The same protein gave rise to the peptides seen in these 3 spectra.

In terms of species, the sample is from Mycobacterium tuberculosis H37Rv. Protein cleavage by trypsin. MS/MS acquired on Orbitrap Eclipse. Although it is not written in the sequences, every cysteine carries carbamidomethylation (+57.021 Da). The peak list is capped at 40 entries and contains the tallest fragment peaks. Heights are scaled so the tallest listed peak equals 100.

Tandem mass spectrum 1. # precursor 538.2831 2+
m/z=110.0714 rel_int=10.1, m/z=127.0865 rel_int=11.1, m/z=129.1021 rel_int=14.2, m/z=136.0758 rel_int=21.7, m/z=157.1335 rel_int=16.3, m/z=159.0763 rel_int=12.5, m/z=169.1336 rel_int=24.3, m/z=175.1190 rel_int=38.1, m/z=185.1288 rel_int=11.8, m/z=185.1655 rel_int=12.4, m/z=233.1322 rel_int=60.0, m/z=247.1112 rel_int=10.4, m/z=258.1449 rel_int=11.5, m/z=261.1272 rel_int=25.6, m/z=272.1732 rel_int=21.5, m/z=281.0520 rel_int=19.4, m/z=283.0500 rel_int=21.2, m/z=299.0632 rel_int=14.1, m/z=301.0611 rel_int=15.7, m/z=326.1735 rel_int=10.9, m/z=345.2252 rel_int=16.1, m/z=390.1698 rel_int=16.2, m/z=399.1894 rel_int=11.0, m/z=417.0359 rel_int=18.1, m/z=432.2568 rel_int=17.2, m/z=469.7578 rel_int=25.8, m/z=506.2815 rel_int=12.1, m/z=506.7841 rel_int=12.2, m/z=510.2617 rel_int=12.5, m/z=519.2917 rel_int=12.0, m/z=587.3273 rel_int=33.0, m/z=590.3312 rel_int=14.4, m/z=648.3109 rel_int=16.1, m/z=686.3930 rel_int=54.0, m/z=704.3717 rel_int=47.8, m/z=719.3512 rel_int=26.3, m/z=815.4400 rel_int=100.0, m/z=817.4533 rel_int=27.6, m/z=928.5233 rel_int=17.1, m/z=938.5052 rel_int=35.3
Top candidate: M(ox)LEVNQGLR
Conf.: 99%
Fragment assignments:
m/z=110.0714 rel_int=10.1 ann=?, m/z=127.0865 rel_int=11.1 ann=?, m/z=129.1021 rel_int=14.2 ann=?, m/z=136.0758 rel_int=21.7 ann=?, m/z=157.1335 rel_int=16.3 ann=?, m/z=159.0763 rel_int=12.5 ann=?, m/z=169.1336 rel_int=24.3 ann=?, m/z=175.1190 rel_int=38.1 ann=y1, m/z=185.1288 rel_int=11.8 ann=?, m/z=185.1655 rel_int=12.4 ann=?, m/z=233.1322 rel_int=60.0 ann=a2, m/z=247.1112 rel_int=10.4 ann=?, m/z=258.1449 rel_int=11.5 ann=?, m/z=261.1272 rel_int=25.6 ann=b2, m/z=272.1732 rel_int=21.5 ann=?, m/z=281.0520 rel_int=19.4 ann=?, m/z=283.0500 rel_int=21.2 ann=?, m/z=299.0632 rel_int=14.1 ann=?, m/z=301.0611 rel_int=15.7 ann=?, m/z=326.1735 rel_int=10.9 ann=b3-64, m/z=345.2252 rel_int=16.1 ann=y3, m/z=390.1698 rel_int=16.2 ann=b3, m/z=399.1894 rel_int=11.0 ann=?, m/z=417.0359 rel_int=18.1 ann=?, m/z=432.2568 rel_int=17.2 ann=?, m/z=469.7578 rel_int=25.8 ann=?, m/z=506.2815 rel_int=12.1 ann=parent-64^2+, m/z=506.7841 rel_int=12.2 ann=parent-64^2+ 13C, m/z=510.2617 rel_int=12.5 ann=?, m/z=519.2917 rel_int=12.0 ann=?, m/z=587.3273 rel_int=33.0 ann=y5, m/z=590.3312 rel_int=14.4 ann=?, m/z=648.3109 rel_int=16.1 ann=?, m/z=686.3930 rel_int=54.0 ann=y6, m/z=704.3717 rel_int=47.8 ann=?, m/z=719.3512 rel_int=26.3 ann=?, m/z=815.4400 rel_int=100.0 ann=y7, m/z=817.4533 rel_int=27.6 ann=?, m/z=928.5233 rel_int=17.1 ann=y8, m/z=938.5052 rel_int=35.3 ann=?
Likely interfering peptide: SAVLNASSVAR/2 at m/z 537.80, with b2 159.0763, b3 258.1449, y4 432.2568, y5 519.2917, y6 590.3312, y7 704.3717, y8 817.4533

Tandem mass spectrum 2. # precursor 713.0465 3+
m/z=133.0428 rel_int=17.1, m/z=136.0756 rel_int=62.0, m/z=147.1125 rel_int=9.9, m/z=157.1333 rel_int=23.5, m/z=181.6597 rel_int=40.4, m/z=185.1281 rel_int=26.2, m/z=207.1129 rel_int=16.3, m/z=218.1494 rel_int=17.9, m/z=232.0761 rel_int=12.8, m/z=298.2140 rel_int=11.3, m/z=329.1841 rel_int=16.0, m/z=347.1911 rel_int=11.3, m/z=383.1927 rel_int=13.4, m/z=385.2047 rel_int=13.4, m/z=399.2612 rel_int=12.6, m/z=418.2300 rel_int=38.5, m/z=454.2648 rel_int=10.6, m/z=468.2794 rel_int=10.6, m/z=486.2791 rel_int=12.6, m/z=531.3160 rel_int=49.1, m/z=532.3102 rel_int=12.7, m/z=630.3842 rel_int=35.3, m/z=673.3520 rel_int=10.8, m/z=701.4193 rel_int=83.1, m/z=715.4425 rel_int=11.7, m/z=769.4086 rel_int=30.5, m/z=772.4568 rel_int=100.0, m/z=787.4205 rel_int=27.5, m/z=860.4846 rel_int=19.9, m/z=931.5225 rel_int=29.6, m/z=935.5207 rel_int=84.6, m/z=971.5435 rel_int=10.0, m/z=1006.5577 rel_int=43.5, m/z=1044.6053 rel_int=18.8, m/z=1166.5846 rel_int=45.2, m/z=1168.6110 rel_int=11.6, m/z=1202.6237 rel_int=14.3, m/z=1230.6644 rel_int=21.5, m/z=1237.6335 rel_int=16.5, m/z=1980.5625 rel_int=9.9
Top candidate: LAITSVDSLACAYAAVLAEAK
Conf.: 99%
Fragment assignments:
m/z=133.0428 rel_int=17.1 ann=imm(C(cam)), m/z=136.0756 rel_int=62.0 ann=imm(Y), m/z=147.1125 rel_int=9.9 ann=y1, m/z=157.1333 rel_int=23.5 ann=a2, m/z=181.6597 rel_int=40.4 ann=?, m/z=185.1281 rel_int=26.2 ann=b2, m/z=207.1129 rel_int=16.3 ann=?, m/z=218.1494 rel_int=17.9 ann=y2, m/z=232.0761 rel_int=12.8 ann=int. AC, m/z=298.2140 rel_int=11.3 ann=b3, m/z=329.1841 rel_int=16.0 ann=y3-18, m/z=347.1911 rel_int=11.3 ann=y3, m/z=383.1927 rel_int=13.4 ann=?, m/z=385.2047 rel_int=13.4 ann=?, m/z=399.2612 rel_int=12.6 ann=b4, m/z=418.2300 rel_int=38.5 ann=y4, m/z=454.2648 rel_int=10.6 ann=?, m/z=468.2794 rel_int=10.6 ann=b5-18, m/z=486.2791 rel_int=12.6 ann=?, m/z=531.3160 rel_int=49.1 ann=y5, m/z=532.3102 rel_int=12.7 ann=?, m/z=630.3842 rel_int=35.3 ann=y6, m/z=673.3520 rel_int=10.8 ann=?, m/z=701.4193 rel_int=83.1 ann=y7, m/z=715.4425 rel_int=11.7 ann=?, m/z=769.4086 rel_int=30.5 ann=b8-18, m/z=772.4568 rel_int=100.0 ann=y8, m/z=787.4205 rel_int=27.5 ann=b8, m/z=860.4846 rel_int=19.9 ann=?, m/z=931.5225 rel_int=29.6 ann=?, m/z=935.5207 rel_int=84.6 ann=y9, m/z=971.5435 rel_int=10.0 ann=b10, m/z=1006.5577 rel_int=43.5 ann=y10, m/z=1044.6053 rel_int=18.8 ann=?, m/z=1166.5846 rel_int=45.2 ann=y11, m/z=1168.6110 rel_int=11.6 ann=?, m/z=1202.6237 rel_int=14.3 ann=b12, m/z=1230.6644 rel_int=21.5 ann=?, m/z=1237.6335 rel_int=16.5 ann=y12, m/z=1980.5625 rel_int=9.9 ann=?

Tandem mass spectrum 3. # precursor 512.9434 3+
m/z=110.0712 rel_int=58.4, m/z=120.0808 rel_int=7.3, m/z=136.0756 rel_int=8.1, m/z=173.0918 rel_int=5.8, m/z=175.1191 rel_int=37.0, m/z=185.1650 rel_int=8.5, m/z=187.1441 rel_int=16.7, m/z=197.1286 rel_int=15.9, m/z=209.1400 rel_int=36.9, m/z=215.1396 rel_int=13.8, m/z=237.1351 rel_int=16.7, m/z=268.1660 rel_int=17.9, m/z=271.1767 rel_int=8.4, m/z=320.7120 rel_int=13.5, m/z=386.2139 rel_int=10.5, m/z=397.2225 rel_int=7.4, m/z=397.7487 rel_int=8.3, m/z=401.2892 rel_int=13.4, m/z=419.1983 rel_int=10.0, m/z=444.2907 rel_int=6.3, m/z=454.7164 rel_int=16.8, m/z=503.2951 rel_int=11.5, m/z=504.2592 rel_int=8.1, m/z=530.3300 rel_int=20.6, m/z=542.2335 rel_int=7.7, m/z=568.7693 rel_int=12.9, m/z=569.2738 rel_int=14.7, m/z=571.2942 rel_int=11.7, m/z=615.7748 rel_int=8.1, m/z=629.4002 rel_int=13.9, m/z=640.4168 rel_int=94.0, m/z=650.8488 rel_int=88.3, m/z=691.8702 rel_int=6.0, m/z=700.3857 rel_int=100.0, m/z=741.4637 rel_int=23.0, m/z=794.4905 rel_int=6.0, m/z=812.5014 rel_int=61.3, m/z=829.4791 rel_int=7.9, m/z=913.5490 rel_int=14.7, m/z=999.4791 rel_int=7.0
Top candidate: HVGREEEAVELLR
Conf.: 99%
Fragment assignments:
m/z=110.0712 rel_int=58.4 ann=imm(H), m/z=120.0808 rel_int=7.3 ann=?, m/z=136.0756 rel_int=8.1 ann=?, m/z=173.0918 rel_int=5.8 ann=?, m/z=175.1191 rel_int=37.0 ann=y1, m/z=185.1650 rel_int=8.5 ann=?, m/z=187.1441 rel_int=16.7 ann=?, m/z=197.1286 rel_int=15.9 ann=?, m/z=209.1400 rel_int=36.9 ann=a2, m/z=215.1396 rel_int=13.8 ann=?, m/z=237.1351 rel_int=16.7 ann=b2, m/z=268.1660 rel_int=17.9 ann=?, m/z=271.1767 rel_int=8.4 ann=y2-17, m/z=320.7120 rel_int=13.5 ann=?, m/z=386.2139 rel_int=10.5 ann=?, m/z=397.2225 rel_int=7.4 ann=?, m/z=397.7487 rel_int=8.3 ann=?, m/z=401.2892 rel_int=13.4 ann=y3, m/z=419.1983 rel_int=10.0 ann=b7^2+, m/z=444.2907 rel_int=6.3 ann=?, m/z=454.7164 rel_int=16.8 ann=b8^2+, m/z=503.2951 rel_int=11.5 ann=?, m/z=504.2592 rel_int=8.1 ann=?, m/z=530.3300 rel_int=20.6 ann=y4, m/z=542.2335 rel_int=7.7 ann=?, m/z=568.7693 rel_int=12.9 ann=b10^2+, m/z=569.2738 rel_int=14.7 ann=b10^2+ 13C, m/z=571.2942 rel_int=11.7 ann=?, m/z=615.7748 rel_int=8.1 ann=?, m/z=629.4002 rel_int=13.9 ann=y5, m/z=640.4168 rel_int=94.0 ann=?, m/z=650.8488 rel_int=88.3 ann=y11^2+, m/z=691.8702 rel_int=6.0 ann=y12-17^2+, m/z=700.3857 rel_int=100.0 ann=y12^2+, m/z=741.4637 rel_int=23.0 ann=?, m/z=794.4905 rel_int=6.0 ann=?, m/z=812.5014 rel_int=61.3 ann=?, m/z=829.4791 rel_int=7.9 ann=y7, m/z=913.5490 rel_int=14.7 ann=?, m/z=999.4791 rel_int=7.0 ann=?
Likely interfering peptide: LTATPVAVVR/2 at m/z 513.82, with b2 215.1396, y4 444.2907, y6 640.4168, y7 741.4637, y8 812.5014, y9 913.5490

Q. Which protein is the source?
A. ESX-5 secretion system protein EccA5 (eccA5, P9WPI1).

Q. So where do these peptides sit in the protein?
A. LAITSVDSLACAYAAVLAEAK (106-126), HVGREEEAVELLR (232-244), MLEVNQGLR (469-477).

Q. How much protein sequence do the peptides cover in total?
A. The sequence coverage is 43 of 610 residues, equal to 7%.